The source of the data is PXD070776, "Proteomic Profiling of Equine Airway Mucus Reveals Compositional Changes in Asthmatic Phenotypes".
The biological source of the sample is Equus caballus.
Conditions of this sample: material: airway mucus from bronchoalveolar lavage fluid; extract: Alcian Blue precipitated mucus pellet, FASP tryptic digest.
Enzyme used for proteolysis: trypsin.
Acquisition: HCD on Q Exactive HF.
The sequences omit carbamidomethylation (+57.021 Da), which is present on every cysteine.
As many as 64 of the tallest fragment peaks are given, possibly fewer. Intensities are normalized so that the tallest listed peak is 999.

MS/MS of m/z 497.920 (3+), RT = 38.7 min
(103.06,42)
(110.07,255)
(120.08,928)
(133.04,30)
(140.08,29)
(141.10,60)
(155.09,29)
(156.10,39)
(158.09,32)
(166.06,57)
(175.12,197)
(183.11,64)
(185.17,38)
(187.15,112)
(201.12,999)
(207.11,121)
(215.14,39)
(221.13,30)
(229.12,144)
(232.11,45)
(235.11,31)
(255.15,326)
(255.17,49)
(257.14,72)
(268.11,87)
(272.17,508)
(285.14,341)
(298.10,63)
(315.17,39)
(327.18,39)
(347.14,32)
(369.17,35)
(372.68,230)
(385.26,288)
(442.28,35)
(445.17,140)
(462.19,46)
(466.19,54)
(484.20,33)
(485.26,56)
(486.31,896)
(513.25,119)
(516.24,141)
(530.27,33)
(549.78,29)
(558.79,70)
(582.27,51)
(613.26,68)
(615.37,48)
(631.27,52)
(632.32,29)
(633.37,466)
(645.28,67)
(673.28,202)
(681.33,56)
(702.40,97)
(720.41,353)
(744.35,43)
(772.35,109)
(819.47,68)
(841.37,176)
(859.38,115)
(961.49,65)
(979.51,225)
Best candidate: DLFHCVSFTLPR
Conf.: confident, 99%
Molecular formula: C68H102N18O18S
Residues whose order the peaks leave open: D1-L2
Interpreted peaks:
* 175.12 = y1+
* 272.17 = y2+
* 385.26 = y3+
* 486.31 = y4+
* 633.37 = y5+
* 720.41 = y6+
* 819.47 = y7+
* 979.51 = y8+
* 558.79 = y9++
* 632.32 = y10++
* 229.12 = b2+
* 513.25 = b4+
* 673.28 = b5+
* 772.35 = b6+
* 859.38 = b7+
* 158.09 = y1-NH3+
* 255.15 = y2-NH3+
* 702.40 = y6-H2O+
* 961.49 = y8-H2O+
* 549.78 = y9-H2O++
* 841.37 = b7-H2O+
* 201.12 = a2+
* 485.26 = a4+
* 645.28 = a5+
* 744.35 = a6+
* 187.15 = int TL-CO
* 207.11 = int SF-CO
* 215.14 = int TL
* 235.11 = int SF
* 257.14 = int FH-CO
* 285.14 = int FH
* 298.10 = int HC
* 347.14 = int CVS
* 445.17 = int FHC
* 484.20 = int HCVS
* 110.07 = Imm-H
* 120.08 = Imm-F
* 133.04 = Imm-C(cam)